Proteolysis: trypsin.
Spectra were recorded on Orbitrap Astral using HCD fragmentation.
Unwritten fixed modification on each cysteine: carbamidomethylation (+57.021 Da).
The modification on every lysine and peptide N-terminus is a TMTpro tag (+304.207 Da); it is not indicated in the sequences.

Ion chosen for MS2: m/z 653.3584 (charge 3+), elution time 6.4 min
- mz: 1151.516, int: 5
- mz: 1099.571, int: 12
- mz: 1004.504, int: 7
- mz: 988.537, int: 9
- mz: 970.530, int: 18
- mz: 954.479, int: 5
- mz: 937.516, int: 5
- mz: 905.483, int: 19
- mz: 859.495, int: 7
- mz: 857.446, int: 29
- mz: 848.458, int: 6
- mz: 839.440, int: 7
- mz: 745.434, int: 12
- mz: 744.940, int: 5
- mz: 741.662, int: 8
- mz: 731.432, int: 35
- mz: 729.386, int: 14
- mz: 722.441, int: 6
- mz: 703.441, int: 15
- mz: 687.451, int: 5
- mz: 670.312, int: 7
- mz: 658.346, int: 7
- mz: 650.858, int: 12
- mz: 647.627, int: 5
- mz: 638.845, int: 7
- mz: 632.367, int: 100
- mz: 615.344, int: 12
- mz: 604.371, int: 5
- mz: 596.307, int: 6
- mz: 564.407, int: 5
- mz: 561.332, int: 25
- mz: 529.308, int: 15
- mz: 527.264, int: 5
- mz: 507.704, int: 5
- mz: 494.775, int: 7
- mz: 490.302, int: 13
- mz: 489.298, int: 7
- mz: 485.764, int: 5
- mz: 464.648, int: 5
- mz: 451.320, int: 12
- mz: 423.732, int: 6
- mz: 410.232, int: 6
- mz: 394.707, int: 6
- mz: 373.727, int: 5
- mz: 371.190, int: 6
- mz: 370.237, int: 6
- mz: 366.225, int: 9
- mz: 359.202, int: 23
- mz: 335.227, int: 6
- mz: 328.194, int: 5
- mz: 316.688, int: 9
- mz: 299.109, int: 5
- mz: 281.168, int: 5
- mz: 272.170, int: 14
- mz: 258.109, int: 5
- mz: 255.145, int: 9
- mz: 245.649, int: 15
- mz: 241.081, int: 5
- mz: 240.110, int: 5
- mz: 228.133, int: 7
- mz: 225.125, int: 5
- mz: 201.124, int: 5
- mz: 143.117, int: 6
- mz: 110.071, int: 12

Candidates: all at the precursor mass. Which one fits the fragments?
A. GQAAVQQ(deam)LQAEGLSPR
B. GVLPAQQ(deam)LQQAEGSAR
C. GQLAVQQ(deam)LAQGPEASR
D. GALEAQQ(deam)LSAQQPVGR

Best fit: A
Matched b and y ions stand at 14 for A, 0 for B, 1 for C and 0 for D.

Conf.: 99%
Assigned peaks: 632.367 = b4, 731.432 = b5, 857.446 = y8, 561.332 = b3, 359.202 = y3, 970.530 = y9, 703.441 = a5, 529.308 = y5, 272.170 = y2, 729.386 = y7, 1099.571 = y10, 615.344 = b4-NH3, 988.537 = b7, 255.145 = y2-NH3, 658.346 = y6, 228.133 = y4-NH3++, 839.440 = y8-H2O, 859.495 = b6, 371.190 = int(QQ(deam)L), 604.371 = a4, 485.764 = y9++, 258.109 = int(QQ(deam)), 201.124 = int(LS)